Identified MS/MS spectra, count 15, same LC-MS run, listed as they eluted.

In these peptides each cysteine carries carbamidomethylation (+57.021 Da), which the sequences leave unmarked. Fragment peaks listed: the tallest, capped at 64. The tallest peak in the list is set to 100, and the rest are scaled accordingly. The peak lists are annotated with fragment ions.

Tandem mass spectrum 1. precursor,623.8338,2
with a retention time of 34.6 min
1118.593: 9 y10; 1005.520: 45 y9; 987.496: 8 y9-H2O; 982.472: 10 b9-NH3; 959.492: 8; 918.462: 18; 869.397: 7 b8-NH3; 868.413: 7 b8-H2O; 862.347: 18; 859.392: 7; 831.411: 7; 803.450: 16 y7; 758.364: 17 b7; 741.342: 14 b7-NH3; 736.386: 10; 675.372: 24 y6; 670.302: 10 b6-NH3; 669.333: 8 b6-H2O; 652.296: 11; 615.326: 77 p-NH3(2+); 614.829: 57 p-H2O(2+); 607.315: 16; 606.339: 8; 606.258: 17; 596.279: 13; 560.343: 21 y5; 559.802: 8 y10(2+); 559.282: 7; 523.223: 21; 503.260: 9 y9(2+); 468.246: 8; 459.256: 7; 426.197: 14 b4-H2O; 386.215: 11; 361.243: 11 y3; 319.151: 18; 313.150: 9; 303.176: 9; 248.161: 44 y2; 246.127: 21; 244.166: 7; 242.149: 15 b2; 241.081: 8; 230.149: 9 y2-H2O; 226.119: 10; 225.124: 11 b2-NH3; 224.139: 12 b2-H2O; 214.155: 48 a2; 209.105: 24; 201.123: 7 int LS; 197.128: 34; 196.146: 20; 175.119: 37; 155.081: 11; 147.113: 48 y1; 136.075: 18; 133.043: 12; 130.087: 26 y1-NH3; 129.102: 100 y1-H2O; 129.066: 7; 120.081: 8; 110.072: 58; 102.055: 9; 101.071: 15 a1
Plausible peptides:
1) QLSDKDAQLTK	99%
Explained intensity: 58%
Protein: Uncharacterized protein (DPMN_088340, A0A9D4QX75)

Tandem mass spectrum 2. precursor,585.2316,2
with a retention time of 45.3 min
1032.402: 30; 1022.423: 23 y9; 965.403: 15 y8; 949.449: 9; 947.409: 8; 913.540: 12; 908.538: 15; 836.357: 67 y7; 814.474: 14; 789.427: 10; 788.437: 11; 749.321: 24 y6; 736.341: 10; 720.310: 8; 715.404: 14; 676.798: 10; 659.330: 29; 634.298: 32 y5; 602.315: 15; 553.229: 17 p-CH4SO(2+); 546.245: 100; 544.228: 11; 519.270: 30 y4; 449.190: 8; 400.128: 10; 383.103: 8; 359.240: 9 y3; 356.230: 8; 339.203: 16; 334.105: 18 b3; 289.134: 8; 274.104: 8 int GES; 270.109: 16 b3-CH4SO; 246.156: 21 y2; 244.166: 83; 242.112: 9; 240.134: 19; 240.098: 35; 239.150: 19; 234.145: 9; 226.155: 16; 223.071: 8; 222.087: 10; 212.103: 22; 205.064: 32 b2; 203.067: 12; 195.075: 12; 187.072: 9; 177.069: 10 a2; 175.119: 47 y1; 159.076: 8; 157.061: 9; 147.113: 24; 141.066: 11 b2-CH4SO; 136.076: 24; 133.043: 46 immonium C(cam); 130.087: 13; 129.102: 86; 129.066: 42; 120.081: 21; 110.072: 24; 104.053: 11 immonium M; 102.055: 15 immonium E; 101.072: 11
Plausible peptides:
1) M[+15.9949]GESDDCLAR	99%
Explained intensity: 34%
Protein: 40S ribosomal protein S21 (DPMN_083403, A0A9D3YCS1)

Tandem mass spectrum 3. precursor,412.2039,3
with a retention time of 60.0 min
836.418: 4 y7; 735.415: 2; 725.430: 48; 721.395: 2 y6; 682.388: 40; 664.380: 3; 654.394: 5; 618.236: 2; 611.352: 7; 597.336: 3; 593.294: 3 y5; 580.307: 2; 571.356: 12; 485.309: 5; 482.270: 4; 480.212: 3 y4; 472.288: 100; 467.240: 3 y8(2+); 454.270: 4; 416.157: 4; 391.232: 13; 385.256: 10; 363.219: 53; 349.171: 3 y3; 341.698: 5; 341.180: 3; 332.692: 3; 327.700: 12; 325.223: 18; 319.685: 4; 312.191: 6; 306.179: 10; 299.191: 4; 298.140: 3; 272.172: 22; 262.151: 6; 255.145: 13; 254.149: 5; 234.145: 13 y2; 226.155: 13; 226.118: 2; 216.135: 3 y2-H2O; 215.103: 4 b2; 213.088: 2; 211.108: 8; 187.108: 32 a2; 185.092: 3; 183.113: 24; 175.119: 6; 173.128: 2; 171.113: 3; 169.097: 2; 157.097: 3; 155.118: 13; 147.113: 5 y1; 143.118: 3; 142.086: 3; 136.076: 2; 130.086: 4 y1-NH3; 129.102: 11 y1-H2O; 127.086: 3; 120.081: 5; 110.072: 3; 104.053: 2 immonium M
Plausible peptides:
1) DVSPDKLMDSK	90%
Explained intensity: 15%

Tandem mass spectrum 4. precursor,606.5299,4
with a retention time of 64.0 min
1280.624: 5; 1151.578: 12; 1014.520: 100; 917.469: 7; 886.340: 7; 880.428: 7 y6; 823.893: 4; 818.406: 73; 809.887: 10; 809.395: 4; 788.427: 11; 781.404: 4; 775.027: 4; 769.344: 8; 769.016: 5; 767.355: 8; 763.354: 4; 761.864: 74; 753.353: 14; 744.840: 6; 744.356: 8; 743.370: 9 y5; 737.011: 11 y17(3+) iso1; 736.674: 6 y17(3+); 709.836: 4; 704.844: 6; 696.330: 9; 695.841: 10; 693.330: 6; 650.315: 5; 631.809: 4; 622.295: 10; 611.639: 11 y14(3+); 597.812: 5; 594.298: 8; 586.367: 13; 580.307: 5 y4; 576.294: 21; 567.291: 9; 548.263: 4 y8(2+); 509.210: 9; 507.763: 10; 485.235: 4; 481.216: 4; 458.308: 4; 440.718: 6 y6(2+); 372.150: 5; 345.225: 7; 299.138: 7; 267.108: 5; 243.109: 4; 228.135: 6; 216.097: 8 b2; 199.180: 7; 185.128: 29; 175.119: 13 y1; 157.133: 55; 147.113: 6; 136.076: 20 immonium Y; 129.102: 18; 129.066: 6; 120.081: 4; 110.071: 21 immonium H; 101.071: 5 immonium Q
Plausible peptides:
1) TNMEDLRETTHSQHYELYR	90%
Explained intensity: 16%
Protein: Septin (DPMN_159526, A0A9D4IMX2)

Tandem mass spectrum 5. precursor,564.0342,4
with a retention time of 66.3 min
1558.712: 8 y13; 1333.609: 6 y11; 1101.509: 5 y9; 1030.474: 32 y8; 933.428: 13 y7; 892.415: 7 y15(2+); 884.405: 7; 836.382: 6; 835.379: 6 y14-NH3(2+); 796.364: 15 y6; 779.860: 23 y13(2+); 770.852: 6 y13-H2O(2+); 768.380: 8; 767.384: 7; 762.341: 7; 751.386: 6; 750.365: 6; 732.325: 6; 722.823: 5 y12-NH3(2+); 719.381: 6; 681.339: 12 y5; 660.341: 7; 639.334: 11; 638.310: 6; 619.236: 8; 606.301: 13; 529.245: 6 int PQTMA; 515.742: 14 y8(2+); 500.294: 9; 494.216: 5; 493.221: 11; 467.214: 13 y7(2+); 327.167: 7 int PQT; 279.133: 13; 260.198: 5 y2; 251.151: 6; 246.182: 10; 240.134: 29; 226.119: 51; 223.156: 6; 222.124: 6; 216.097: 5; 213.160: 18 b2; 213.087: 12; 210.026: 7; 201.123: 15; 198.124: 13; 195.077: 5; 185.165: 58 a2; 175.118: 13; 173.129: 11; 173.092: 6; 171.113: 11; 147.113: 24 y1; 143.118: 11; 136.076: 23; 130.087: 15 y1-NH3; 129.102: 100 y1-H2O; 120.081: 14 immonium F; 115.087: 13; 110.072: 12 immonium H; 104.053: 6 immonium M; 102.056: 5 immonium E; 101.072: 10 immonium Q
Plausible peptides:
1) LVEKPQPQTMAPHDFCNIK	99%
Explained intensity: 53%
Protein: Coatomer subunit beta (DPMN_050297, A0A9D4HM55)

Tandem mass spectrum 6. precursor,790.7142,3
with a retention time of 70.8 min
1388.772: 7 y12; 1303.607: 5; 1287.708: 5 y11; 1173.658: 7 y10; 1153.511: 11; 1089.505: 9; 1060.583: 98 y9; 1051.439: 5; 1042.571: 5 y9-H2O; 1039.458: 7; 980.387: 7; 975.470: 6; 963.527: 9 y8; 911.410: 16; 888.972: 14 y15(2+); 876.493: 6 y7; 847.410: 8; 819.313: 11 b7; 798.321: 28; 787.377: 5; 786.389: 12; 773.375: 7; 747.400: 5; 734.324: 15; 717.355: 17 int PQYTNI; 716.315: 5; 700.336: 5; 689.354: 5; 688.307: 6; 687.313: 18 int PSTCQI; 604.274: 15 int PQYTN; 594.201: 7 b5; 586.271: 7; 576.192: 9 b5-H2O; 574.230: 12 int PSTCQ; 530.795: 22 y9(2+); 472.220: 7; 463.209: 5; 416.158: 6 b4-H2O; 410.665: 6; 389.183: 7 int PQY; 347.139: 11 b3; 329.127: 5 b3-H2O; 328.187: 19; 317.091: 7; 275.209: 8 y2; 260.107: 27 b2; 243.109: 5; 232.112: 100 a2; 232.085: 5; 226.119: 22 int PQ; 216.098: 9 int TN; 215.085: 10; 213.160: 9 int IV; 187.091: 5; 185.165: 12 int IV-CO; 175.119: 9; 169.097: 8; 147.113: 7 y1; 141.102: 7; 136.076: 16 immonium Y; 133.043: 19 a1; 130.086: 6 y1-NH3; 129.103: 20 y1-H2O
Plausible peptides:
1) CVSSCPQYTNIPSTCQIVKK	99%
Explained intensity: 67%
Protein: Uncharacterized protein (DPMN_171461, A0A9D4IFL1)

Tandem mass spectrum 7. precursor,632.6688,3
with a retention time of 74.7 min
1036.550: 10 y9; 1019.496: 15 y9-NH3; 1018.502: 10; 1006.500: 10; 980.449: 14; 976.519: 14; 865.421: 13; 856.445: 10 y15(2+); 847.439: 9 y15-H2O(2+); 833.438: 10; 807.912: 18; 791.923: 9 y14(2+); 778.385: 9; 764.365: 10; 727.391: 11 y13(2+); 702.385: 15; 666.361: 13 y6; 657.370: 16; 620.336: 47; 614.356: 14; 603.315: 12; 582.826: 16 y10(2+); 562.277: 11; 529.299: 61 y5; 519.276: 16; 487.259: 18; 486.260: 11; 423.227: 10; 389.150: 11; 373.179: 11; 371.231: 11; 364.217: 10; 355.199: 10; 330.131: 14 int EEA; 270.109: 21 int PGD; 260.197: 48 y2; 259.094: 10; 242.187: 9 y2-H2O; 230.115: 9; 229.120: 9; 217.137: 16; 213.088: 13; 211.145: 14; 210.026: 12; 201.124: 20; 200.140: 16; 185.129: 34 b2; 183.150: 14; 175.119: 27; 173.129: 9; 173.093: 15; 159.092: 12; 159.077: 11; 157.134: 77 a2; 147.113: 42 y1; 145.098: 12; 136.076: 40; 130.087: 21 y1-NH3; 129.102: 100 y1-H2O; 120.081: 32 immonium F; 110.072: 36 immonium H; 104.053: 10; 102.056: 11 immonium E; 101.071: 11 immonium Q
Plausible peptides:
1) ALEEAFAKQELHPGDLK	99%
Explained intensity: 50%

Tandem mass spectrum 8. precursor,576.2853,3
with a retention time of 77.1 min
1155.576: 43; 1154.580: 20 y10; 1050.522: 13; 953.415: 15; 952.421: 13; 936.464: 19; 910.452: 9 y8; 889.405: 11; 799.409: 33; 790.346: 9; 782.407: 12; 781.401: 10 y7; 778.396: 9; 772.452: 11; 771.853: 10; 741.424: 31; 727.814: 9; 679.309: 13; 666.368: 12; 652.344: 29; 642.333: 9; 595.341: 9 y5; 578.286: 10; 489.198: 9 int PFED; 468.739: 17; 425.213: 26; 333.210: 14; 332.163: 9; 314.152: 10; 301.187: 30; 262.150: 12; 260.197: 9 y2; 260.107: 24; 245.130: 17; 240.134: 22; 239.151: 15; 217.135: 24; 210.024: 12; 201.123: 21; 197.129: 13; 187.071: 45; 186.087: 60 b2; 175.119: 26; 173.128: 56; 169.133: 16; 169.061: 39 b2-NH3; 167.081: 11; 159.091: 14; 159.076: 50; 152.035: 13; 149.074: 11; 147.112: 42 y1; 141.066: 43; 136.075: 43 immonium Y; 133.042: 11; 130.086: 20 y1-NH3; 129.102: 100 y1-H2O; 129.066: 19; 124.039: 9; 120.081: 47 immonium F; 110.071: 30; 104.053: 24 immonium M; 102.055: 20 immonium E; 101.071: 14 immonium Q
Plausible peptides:
1) GQMQKPFEDATYALK	99%
Explained intensity: 34%
Protein: peptidylprolyl isomerase (DPMN_157167, A0A9D4EGV2)

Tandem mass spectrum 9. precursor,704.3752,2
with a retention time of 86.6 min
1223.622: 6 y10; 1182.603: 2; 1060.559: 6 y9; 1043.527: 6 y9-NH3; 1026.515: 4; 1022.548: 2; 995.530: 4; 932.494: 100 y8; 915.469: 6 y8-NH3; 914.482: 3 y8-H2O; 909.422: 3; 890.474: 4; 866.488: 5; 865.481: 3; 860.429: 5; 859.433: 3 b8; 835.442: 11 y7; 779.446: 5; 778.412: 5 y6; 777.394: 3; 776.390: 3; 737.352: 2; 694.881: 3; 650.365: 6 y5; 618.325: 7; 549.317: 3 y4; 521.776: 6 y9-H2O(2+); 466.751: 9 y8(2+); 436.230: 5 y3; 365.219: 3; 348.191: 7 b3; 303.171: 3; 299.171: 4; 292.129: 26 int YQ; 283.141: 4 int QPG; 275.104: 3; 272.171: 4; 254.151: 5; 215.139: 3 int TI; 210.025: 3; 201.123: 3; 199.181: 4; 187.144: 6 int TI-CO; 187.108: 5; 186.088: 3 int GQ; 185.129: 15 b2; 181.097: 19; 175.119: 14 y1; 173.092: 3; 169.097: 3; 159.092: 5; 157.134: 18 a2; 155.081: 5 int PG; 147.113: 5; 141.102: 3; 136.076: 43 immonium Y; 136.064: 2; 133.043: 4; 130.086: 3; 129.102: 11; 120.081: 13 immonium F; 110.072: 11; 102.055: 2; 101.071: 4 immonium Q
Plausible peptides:
1) AIYQPGQTINFR	99%
Explained intensity: 67%

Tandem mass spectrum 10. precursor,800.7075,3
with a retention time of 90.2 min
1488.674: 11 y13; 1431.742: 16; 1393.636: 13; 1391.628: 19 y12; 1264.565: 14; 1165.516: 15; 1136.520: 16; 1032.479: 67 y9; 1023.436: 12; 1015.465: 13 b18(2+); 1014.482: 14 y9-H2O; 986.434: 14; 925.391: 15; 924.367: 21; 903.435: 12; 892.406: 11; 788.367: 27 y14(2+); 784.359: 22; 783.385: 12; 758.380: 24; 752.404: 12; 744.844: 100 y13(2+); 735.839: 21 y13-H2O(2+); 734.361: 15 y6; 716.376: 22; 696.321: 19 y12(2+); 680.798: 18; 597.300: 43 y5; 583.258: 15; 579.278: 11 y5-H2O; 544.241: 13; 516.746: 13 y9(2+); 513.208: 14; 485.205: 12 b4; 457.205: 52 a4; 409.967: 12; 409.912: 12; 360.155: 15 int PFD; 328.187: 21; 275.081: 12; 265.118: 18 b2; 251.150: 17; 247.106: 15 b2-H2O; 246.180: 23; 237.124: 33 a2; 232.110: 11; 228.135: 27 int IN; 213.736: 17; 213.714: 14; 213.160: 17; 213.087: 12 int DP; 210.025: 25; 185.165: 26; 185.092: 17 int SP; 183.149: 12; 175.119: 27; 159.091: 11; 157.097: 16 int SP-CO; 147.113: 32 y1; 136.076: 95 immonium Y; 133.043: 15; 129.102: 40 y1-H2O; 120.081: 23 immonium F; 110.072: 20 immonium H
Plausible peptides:
1) YTYGINISPPFDPNSHPESHK	90%
Explained intensity: 58%

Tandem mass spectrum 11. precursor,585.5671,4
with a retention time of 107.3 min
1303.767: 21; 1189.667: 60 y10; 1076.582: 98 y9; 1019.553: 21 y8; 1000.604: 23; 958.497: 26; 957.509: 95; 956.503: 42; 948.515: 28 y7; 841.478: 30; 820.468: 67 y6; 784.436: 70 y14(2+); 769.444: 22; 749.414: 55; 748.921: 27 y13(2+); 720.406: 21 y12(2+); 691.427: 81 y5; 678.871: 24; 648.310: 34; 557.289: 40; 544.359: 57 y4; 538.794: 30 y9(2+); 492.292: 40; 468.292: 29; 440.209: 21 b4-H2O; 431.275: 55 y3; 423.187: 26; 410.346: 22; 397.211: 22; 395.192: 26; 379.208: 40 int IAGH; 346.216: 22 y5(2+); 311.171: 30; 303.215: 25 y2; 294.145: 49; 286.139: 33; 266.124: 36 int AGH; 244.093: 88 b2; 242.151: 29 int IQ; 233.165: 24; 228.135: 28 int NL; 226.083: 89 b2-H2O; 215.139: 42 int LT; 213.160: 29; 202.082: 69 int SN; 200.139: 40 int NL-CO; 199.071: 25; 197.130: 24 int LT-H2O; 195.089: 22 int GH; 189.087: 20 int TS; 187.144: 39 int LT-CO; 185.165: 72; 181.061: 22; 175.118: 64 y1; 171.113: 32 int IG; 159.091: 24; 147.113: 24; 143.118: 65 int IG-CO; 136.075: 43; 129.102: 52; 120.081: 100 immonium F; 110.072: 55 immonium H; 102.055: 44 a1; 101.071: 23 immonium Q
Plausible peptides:
1) ENLTSNIAGHLIGAQEFIQKR	99%
Explained intensity: 62%
Protein: Catalase (DPMN_042143, A0A9D4HWP6)

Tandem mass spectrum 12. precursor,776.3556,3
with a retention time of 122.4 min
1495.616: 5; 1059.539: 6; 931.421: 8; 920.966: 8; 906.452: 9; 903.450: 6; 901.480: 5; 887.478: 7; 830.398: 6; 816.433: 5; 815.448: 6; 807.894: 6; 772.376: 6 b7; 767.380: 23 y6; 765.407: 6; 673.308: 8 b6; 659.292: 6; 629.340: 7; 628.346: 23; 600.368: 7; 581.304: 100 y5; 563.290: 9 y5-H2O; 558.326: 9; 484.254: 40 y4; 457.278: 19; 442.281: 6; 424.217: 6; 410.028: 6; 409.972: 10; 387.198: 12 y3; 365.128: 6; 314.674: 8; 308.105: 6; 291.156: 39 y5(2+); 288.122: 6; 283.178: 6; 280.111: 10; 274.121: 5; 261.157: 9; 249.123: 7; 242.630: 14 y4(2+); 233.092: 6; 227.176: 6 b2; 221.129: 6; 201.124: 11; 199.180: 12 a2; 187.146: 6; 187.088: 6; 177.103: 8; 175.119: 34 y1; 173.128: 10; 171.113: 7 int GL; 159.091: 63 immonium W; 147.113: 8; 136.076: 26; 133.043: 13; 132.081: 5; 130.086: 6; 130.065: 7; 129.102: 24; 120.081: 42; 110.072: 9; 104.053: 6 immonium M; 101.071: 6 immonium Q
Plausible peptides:
1) IIDDSEVMQEDDGLWPPPDR	90%
Explained intensity: 47%
Protein: Mago nashi (DPMN_055210, A0A9D4CPJ9)

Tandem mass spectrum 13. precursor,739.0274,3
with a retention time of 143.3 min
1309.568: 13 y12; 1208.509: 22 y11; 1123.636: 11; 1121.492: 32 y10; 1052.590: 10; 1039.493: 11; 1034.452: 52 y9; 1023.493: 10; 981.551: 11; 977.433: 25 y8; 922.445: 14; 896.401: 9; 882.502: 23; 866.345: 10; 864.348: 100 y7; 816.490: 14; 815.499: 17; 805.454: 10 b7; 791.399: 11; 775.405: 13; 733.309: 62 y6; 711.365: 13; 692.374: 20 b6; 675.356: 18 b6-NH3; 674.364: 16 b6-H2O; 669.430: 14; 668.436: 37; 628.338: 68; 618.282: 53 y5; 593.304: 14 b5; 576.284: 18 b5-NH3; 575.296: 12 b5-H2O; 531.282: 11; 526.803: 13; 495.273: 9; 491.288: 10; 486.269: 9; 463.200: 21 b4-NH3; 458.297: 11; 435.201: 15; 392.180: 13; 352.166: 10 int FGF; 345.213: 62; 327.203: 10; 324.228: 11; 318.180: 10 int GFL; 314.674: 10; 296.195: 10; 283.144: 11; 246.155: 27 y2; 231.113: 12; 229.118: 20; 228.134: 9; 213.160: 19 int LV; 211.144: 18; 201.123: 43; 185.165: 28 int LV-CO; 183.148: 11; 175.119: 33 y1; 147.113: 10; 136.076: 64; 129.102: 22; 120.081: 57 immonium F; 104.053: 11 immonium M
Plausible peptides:
1) QFGFLVLTTSSGIMDNEEAR	99%
Explained intensity: 49%
Protein: 40S ribosomal protein S15a (DPMN_024297, A0A9D4LNM8)

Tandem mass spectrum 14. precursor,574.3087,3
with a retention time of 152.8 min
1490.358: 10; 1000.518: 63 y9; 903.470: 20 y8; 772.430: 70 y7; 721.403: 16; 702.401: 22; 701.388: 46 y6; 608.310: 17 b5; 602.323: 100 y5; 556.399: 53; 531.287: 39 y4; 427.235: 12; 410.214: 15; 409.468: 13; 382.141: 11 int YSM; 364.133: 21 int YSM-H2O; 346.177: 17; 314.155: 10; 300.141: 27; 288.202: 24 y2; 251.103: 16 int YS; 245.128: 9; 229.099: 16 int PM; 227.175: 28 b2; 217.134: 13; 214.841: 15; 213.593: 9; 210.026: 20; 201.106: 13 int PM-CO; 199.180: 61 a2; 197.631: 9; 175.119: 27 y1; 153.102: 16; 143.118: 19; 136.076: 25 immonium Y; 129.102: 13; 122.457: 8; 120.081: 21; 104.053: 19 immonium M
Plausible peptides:
1) LLYSMLPMAVANELR	99%
Explained intensity: 64%
Protein: Guanylate cyclase (DPMN_084611, A0A9D3YEL8)

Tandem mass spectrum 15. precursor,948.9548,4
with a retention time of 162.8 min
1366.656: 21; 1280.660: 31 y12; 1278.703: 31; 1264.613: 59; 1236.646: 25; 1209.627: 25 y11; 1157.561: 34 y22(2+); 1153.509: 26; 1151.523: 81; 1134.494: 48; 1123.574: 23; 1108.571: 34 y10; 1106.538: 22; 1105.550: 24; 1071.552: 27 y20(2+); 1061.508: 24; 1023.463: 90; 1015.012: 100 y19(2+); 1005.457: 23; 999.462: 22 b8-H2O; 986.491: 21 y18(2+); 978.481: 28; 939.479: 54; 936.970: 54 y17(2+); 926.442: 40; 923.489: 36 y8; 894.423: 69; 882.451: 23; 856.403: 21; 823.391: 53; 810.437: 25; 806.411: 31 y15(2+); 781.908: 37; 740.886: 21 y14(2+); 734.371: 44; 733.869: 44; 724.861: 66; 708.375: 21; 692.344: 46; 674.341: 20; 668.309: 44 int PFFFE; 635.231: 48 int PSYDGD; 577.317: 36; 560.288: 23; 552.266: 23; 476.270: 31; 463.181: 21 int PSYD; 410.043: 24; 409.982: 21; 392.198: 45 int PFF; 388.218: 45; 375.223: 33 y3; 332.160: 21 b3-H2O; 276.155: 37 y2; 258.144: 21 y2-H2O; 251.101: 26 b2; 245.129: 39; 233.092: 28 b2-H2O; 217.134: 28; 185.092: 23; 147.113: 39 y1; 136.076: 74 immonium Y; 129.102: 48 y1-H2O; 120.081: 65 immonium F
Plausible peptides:
1) YSVPFFFEPSYDGDIGVNFMSLATGQGPEHKVEK	90%
Explained intensity: 42%

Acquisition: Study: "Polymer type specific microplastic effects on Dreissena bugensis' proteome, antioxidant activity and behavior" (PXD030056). The material is from Dreissena rostriformis bugensis. Experimental condition: material: digestive gland. Protease used: trypsin. Data acquired on Q Exactive HF-X.